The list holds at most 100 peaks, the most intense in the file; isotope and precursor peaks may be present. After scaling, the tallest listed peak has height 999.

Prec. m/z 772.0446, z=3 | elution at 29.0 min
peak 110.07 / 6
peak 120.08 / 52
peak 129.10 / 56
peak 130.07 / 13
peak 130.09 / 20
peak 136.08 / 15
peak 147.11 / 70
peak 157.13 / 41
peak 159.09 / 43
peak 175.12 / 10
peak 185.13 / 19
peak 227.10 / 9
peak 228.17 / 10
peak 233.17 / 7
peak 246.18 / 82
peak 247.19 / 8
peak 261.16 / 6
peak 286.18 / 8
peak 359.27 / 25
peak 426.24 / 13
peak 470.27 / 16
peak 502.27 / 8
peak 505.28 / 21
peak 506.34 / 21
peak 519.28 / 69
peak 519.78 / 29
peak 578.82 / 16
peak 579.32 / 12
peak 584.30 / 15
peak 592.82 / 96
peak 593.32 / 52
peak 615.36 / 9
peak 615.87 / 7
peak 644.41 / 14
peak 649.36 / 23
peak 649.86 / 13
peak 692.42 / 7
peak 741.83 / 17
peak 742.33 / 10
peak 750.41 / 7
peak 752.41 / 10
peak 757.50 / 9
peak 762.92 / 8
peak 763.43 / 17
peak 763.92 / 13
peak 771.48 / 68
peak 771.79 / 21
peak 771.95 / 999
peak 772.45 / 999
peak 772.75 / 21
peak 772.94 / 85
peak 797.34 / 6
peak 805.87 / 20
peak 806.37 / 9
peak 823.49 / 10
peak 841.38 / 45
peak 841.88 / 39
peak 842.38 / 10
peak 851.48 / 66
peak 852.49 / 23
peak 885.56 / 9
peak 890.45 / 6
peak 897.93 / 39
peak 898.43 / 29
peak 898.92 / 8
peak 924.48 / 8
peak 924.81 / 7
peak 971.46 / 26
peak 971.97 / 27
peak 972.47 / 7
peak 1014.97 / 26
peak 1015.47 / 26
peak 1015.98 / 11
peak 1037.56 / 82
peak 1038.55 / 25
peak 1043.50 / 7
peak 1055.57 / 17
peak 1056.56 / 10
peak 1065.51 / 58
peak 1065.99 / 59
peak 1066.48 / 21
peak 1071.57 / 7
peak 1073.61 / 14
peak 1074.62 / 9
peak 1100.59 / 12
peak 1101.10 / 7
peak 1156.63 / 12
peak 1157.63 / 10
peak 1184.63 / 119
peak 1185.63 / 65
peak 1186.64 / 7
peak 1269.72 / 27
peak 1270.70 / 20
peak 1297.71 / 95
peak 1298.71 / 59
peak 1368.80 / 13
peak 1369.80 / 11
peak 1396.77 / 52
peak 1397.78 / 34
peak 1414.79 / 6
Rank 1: AITSFIAQGEGDRAQNWMYR - high, 90%
Chemical formula: C101H152N30O31S; Mass error: +6.9 ppm; Explained intensity: 14%; Backbone bonds with an ion: 8 of 19; Protein: GntR bacterial regulatory protein HTH signature (DEACI_1615, A0A8S0WFE2); Neutral mass: 2313.112 Da
Ion assignments: imm(F) = 120.08, imm(Y) = 136.08, a2 = 157.13, imm(W) = 159.09, y1 = 175.12, b2 = 185.13, b3 = 286.18, b5-H2O = 502.27, b6-H2O = 615.36, y12^2+ = 741.83, y12^2+ 13C = 742.33, y13-NH3^2+ = 797.34, y13^2+ = 805.87, y13^2+ 13C = 806.37, y14^2+ = 841.38, y14^2+ 13C = 841.88, y14^2+ 13C2 = 842.38, y15^2+ = 897.93, y15^2+ 13C = 898.43, y15^2+ 13C2 = 898.92, y16^2+ = 971.46, y16^2+ 13C = 971.97, y16^2+ 13C2 = 972.47, y17^2+ = 1014.97, y17^2+ 13C = 1015.47, y17^2+ 13C2 = 1015.98, y18^2+ = 1065.51
Looks chimeric with: LAERPANVWFIVK, charge 2, m/z 771.95; its peaks: y1 = 147.11, y2 = 246.18, y3 = 359.27, b4 = 470.27, y4 = 506.34, y5 = 692.42, b7 = 752.41, b8 = 851.48, b9 = 1037.56, b10 = 1184.63, b11 = 1297.71, b12 = 1396.77

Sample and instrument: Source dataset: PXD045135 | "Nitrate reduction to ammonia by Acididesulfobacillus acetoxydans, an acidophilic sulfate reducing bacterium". Species: Acididesulfobacillus acetoxydans. Digestion was done with trypsin. Note that the data were acquired on Orbitrap Exploris 480 with HCD fragmentation.